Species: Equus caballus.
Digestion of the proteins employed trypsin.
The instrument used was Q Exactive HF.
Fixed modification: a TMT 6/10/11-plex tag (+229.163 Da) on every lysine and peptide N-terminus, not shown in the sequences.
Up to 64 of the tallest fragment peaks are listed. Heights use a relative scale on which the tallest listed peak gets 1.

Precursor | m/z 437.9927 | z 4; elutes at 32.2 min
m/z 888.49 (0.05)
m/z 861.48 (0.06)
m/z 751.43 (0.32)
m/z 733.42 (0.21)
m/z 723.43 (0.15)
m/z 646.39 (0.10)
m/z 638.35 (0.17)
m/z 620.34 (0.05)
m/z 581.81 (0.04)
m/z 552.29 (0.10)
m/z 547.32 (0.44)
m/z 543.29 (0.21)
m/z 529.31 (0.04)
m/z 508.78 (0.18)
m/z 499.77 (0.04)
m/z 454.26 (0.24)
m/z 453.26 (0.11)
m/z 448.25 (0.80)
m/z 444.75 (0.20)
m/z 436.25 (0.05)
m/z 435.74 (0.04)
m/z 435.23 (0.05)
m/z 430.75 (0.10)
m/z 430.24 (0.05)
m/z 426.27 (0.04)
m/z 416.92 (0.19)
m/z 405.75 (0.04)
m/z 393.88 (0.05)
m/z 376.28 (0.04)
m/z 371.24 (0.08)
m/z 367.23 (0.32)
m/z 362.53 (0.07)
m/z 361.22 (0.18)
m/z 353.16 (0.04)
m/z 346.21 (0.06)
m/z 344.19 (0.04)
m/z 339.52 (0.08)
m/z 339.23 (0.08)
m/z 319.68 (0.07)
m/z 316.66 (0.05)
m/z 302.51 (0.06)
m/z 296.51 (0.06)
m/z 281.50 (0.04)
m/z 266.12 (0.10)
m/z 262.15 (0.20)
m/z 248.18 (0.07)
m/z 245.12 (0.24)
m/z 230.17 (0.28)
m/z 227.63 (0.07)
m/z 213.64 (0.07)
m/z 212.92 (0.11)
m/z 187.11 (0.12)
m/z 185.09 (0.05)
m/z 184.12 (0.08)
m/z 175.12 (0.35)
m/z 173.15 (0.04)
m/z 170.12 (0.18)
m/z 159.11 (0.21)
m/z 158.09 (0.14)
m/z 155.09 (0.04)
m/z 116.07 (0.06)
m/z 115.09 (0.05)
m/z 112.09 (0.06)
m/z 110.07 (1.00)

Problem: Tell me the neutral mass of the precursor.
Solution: Using (m/z − 1.00728) × 4, the mass is 1747.942 Da.

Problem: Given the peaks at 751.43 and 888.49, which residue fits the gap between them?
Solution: The gap amounts to 137.06; the matching residue is histidine (H) at residue mass 137.06.

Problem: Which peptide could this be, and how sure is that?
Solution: HSPSIHQSVVSVSR
P(correct): 0.99

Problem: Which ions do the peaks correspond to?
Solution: {"110.07": "immonium H", "112.09": "immonium R-NH3", "158.09": "y1-NH3", "159.11": "int SV-CO", "175.12": "y1", "184.12": "b1²⁺", "185.09": "int SP", "187.11": "int SV", "227.63": "b2²⁺", "230.17": "whole tag", "245.12": "y2-NH3", "262.15": "y2", "266.12": "int HQ", "319.68": "b4²⁺", "339.23": "a1", "339.52": "b7³⁺", "344.19": "y3-NH3", "353.16": "int HQS", "361.22": "y3", "367.23": "b1", "426.27": "a2", "430.24": "y4-H2O", "435.23": "int PSIH", "435.74": "b6-H2O²⁺", "436.25": "b2-H2O", "444.75": "b6²⁺", "448.25": "y4", "454.26": "b2", "499.77": "y9²⁺", "508.78": "b7²⁺", "529.31": "y5-H2O", "543.29": "b8-H2O²⁺", "547.32": "y5", "552.29": "b8²⁺", "620.34": "b4-H2O", "638.35": "b4", "646.39": "y6", "723.43": "a5", "733.42": "y7", "751.43": "b5", "861.48": "y8", "888.49": "b6"}